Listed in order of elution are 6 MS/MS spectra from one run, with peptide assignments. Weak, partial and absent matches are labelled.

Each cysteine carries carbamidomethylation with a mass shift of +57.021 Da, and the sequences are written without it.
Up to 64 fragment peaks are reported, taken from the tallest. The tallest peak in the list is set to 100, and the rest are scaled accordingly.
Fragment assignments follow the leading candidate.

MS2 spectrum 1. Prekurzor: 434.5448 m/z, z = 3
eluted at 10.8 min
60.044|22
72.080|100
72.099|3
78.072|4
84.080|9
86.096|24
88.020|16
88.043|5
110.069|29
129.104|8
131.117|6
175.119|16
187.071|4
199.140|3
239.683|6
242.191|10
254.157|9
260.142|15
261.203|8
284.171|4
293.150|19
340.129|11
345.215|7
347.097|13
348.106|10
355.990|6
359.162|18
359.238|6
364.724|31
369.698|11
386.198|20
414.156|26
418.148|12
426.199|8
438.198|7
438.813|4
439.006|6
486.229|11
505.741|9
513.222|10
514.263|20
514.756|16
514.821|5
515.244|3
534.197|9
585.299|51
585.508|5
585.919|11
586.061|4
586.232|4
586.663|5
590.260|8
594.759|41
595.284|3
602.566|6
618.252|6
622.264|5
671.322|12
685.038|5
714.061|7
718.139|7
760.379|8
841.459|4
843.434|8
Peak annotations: y2 +HK at 284.171; y4 +N[+0.9840]S at 486.229; y5 +V at 585.299; y5^2 at 293.150; y7^2 +SV at 386.198; y10^2 +ADA at 514.756; y11^2 +C at 594.759; b6 at 618.252; y10-H2O^2 at 505.741; b5-H2O at 513.222; a6 at 590.260; int AD at 187.071; immonium S at 60.044; immonium V at 72.080; immonium K-NH3 at 84.080; immonium L/I at 86.096; immonium H at 110.069
Call: LCADASVVN[+0.9840]SHK (prob. 0.90)

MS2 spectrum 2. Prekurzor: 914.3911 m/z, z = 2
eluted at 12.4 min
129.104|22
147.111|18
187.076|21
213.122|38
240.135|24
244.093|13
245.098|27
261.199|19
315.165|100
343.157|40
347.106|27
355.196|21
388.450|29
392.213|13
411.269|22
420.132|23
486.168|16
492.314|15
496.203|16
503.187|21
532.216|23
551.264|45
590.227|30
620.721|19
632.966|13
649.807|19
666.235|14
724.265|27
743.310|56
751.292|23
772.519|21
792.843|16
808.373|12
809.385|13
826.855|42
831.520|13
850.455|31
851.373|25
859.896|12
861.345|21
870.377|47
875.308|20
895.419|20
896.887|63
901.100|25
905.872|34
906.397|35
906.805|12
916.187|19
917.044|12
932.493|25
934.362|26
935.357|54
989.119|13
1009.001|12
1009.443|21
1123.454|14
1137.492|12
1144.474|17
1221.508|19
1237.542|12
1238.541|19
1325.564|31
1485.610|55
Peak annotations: y1 +K at 147.111; y4 +CML at 551.264; y6 +QQ[+0.9840] at 808.373; y7 +S at 895.419; y8 +N at 1009.443; y9 +Q at 1137.492; y10 +T at 1238.541; y11 +S at 1325.564; y12 +C at 1485.610; y12^2 at 743.310; y13^2 +V at 792.843; b3 +GEG at 244.093; b4 +V at 343.157; b5 +C at 503.187; b6 +S at 590.227; y1-H2O at 129.104; y10-NH3 at 1221.508; a4 at 315.165; prec-NH3^2 at 905.872
Call: GEGVCSTQNSQQ[+0.9840]CMLK (prob. 0.60) or GEGVCSTQNSQ[+0.9840]QCMLK (prob. 0.35)

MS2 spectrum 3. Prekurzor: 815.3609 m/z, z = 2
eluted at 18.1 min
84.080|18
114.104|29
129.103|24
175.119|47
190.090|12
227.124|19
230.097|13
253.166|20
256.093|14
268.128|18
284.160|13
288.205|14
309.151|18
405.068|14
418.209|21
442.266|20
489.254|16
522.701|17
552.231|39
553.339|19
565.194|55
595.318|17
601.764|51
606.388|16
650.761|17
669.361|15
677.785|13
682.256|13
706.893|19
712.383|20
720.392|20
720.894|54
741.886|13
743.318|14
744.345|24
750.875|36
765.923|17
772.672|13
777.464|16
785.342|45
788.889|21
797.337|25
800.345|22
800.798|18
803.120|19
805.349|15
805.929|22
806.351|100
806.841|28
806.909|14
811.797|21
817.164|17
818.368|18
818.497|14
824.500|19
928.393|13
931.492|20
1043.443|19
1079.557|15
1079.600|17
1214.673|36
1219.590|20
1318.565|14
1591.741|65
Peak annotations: y1 +R at 175.119; y2 +L at 288.205; y5 +YGS at 595.318; y13^2 at 743.318; b6 at 565.194; y11-NH3^2 at 650.761; prec-H2O^2 at 806.351; prec-NH3^2 at 806.841
Call: GSAPDVPMQNYGSLR with a potassium ion in place of a proton (+37.956 Da); the site is not settled (prob. 0.25)

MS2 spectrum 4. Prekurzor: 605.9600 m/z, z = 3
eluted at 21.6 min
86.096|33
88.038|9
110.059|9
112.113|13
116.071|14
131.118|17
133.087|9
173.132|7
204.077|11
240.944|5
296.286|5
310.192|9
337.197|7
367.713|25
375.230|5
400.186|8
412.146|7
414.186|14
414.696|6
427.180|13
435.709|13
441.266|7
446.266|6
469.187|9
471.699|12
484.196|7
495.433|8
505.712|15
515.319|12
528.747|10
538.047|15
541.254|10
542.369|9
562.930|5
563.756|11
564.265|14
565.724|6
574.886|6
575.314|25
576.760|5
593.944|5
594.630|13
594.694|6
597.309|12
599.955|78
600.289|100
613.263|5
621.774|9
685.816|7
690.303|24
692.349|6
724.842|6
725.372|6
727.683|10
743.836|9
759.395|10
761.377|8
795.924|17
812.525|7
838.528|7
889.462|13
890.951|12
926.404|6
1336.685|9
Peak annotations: y3 +ISR at 375.230; y4 +A at 446.266; y5 +E at 575.314; y7 +AD at 761.377; y12 at 1336.685; b6 at 690.303; b7^2 +H at 414.186; b8^2 +D at 471.699; b10^2 +LA at 563.756; prec-H2O^3 at 599.955; prec-NH3^3 at 600.289; immonium L/I at 86.096; immonium D at 88.038
Call: EALQPIHDLADEAISR + a calcium ion in place of two protons (+37.947 Da) (site open) (prob. 0.90)

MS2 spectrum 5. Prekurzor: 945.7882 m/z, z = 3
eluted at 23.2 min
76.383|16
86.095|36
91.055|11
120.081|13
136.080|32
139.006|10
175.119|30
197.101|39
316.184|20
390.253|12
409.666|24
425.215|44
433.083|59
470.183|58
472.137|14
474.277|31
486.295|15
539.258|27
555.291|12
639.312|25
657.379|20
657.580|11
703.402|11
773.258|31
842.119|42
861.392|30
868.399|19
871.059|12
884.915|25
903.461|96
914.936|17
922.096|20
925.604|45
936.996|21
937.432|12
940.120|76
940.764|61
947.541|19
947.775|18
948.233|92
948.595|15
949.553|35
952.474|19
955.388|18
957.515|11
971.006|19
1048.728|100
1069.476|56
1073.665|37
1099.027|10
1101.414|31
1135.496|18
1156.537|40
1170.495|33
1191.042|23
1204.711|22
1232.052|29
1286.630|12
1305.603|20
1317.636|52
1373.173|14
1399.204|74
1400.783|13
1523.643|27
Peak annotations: none
Call: no reliable match

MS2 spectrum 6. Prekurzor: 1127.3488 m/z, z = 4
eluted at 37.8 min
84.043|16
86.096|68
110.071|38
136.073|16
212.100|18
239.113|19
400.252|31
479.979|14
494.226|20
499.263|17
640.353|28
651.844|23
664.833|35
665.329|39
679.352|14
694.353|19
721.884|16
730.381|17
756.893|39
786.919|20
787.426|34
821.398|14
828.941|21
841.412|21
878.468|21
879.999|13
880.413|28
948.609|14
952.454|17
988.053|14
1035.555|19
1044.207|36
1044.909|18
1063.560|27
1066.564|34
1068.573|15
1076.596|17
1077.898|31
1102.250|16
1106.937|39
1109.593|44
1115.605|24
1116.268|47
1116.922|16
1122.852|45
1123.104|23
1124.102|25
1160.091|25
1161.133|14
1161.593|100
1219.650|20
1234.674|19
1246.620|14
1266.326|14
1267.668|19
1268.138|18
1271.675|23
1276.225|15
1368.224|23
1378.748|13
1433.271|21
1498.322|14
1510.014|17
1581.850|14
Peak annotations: y6 at 694.353; y8 +AD at 880.413; y11 +PIA at 1161.593; y14^2 +HTL at 756.893; y21^2 at 1160.091; b4 at 499.263; b7 +DLN at 841.412; b12^2 at 730.381; b13^2 +L at 786.919; b27^3 at 1044.207; b28^3 +T at 1077.898; b29^3 +L at 1115.605; y13-H2O^2 at 679.352; b8-NH3^2 at 494.226; b11-H2O^2 at 664.833; b11-NH3^2 at 665.329; b14-NH3^2 at 828.941; b15-NH3^2 at 878.468; prec-NH3^4 at 1122.852; int HT at 239.113; immonium L/I at 86.096; immonium H at 110.071; immonium Y at 136.073; b13^2 isotope at 787.426; prec-NH3^4 isotope at 1123.104
Call: IRNDDLNYIQTLLTVSLTLHLLQADEHTLPIAADLMTSSR isolated at M+1 (prob. 0.65) or IRNDDLNYIQ[+0.9840]TLLTVSLTLHLLQADEHTLPIAADLMTSSR (prob. 0.15)

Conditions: Proteins were cut into peptides with trypsin. MS/MS fragmentation: CID.